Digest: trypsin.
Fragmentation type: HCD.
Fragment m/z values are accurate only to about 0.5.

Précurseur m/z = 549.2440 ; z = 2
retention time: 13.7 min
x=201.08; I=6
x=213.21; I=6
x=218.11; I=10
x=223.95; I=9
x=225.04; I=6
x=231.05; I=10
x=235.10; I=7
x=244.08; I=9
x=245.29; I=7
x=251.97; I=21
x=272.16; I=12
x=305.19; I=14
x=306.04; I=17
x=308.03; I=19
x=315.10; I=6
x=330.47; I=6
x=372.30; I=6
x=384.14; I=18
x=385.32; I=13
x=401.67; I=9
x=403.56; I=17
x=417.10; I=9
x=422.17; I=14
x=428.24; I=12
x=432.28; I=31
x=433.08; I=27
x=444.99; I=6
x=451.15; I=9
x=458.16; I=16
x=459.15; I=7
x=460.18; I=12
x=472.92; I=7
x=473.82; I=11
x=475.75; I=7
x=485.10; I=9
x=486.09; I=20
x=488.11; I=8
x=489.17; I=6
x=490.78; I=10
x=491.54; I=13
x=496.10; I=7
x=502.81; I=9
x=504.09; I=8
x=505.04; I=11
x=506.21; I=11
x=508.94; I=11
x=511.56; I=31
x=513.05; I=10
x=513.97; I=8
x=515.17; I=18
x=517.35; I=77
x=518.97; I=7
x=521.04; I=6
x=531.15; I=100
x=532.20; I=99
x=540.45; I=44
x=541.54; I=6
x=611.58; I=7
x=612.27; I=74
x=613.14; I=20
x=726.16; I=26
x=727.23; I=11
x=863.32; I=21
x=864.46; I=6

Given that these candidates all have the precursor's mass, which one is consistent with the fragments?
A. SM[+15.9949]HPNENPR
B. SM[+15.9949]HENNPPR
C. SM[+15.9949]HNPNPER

C.

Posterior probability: 99%
Peak assignments:
ion	m/z
y4	515.17
y5	612.27
y6	726.16
y7	863.32
y7++	432.28
b2	235.10
b4	486.09
y3-NH3	384.14
a4	458.16
parent-H2O++	540.45
y5 iso1	613.14
y6 iso1	727.23
y7 iso1	864.46